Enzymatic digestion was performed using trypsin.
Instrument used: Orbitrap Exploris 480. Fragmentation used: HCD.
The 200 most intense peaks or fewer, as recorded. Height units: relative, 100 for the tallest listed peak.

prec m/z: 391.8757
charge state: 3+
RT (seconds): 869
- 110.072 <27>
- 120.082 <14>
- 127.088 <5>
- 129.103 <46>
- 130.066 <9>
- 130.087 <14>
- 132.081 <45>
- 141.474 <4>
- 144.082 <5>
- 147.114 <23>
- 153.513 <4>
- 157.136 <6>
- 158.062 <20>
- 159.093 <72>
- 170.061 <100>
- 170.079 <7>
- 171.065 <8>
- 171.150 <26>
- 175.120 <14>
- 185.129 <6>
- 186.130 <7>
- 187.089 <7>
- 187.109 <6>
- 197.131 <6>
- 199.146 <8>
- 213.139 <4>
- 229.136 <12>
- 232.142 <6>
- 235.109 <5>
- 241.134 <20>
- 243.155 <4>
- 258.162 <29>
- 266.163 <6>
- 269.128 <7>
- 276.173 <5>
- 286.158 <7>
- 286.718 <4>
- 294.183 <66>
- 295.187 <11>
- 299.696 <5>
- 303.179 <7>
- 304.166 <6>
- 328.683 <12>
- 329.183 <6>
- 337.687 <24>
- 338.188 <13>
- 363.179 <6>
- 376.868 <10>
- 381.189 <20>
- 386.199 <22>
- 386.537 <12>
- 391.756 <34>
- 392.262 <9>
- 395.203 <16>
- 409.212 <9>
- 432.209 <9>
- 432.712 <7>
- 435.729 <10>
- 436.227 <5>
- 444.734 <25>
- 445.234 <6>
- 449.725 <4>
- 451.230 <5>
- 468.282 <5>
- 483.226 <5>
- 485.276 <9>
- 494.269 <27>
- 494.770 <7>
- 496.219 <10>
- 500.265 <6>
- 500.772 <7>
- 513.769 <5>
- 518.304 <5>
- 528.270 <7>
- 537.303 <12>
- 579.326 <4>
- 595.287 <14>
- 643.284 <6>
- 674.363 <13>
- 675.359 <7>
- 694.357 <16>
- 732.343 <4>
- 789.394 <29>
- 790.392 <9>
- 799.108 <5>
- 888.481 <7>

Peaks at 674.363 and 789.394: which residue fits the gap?
Difference 115.031, in line with aspartate (D) (residue mass 115.027).

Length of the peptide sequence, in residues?
9 residues.

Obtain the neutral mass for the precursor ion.
It comes to 1172.605 Da, via (m/z − 1.00728) × 3.

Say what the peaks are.
147.11,y(1) +K
294.18,y(2) +F
409.21,y(3) +D
537.30,y(4) +K
674.36,y(5) +H
337.69,y(5)++
789.39,y(6) +D
395.20,y(6)++
444.73,y(7)++ +V
494.27,y(8)++ +V
286.16,b(2) +WV
129.10,y(1)-H2O
130.09,y(1)-NH3
276.17,y(2)-H2O
328.68,y(5)-H2O++
435.73,y(7)-H2O++
432.21,b(7)-NH3++
258.16,a(2)
386.20,parent-NH3+++
171.15,int(VV-CO)
199.15,int(VV)
266.16,int(HK)
381.19,int(DHK)
451.23,int(VVDH)
496.22,int(DHKD)
110.07,imm. H
120.08,imm. F
159.09,imm. W
295.19,y(2) iso1
329.18,y(5)-H2O++ iso1
338.19,y(5)++ iso1
386.54,parent-NH3+++ iso1
432.71,b(7)-NH3++ iso1
436.23,y(7)-H2O++ iso1
445.23,y(7)++ iso1
494.77,y(8)++ iso1
790.39,y(6) iso1

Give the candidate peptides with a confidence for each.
{"WVVDHKDFK": "near certain"}

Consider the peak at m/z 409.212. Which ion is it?
The peak at m/z 409.212 comes from y(3), that is, the last 3 residues (DFK), charge 1+.

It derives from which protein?
Adenylyl-sulfate reductase subunit alpha (aprA, A0A4P6HRV0, Solidesulfovibrio carbinolicus), residues 489 to 497.

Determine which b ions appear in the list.
b2.